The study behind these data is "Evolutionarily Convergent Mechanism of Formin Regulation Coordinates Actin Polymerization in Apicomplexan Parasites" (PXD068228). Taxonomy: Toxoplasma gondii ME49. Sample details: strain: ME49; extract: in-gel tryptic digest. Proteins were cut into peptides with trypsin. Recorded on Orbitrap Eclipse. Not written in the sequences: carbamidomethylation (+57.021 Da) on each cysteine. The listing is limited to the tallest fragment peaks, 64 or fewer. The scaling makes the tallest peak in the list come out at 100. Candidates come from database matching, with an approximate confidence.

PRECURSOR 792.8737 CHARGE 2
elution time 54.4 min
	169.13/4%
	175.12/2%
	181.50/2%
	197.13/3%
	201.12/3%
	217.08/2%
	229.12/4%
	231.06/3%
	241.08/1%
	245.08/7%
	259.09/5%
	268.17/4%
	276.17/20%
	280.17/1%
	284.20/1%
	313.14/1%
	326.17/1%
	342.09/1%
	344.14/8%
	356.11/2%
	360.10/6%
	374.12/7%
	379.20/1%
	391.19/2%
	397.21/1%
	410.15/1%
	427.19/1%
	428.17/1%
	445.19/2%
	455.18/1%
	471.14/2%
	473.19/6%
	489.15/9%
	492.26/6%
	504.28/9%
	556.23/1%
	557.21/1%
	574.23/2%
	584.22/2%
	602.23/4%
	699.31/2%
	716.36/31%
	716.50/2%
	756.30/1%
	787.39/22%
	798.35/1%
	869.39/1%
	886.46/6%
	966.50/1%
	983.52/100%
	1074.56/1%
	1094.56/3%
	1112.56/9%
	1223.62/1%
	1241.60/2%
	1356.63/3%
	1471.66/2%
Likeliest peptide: IDDEEPVAPDIDTR (99%)
Mods: none
Calculated mass: 1583.7315 Da
Bond coverage: 12 of 13
Organism: Toxoplasma gondii
Neutral mass: 1583.733 Da
Order taken from the database: P9-D10
Peaks accounted for: y1 = 175.12 | y2 = 276.17 | y3 = 391.19 | y4 = 504.28 | y6 = 716.36 | y7 = 787.39 | y8 = 886.46 | y9 = 983.52 | y9 2+ = 492.26 | y10 = 1112.56 | y11 = 1241.60 | y12 = 1356.63 | y13 = 1471.66 | b2 = 229.12 | b3 = 344.14 | b4 = 473.19 | b5 = 602.23 | b7 = 798.35 | b8 = 869.39 | y10-H2O = 1094.56 | b4-H2O = 455.18 | b5-H2O = 584.22 | a2 = 201.12 | a4 = 445.19 | a5 = 574.23 | internal-PV-CO = 169.13 | internal-PV = 197.13 | internal-DT = 217.08 | internal-DD = 231.06 | internal-EE-H2O = 241.08 | internal-DE = 245.08 | internal-EE = 259.09 | internal-PVA = 268.17 | internal-EPV = 326.17 | internal-DDE-H2O = 342.09 | internal-DEE-H2O = 356.11 | internal-DDE = 360.10 | internal-DEE = 374.12 | internal-EPVA = 397.21 | internal-DDEE = 489.15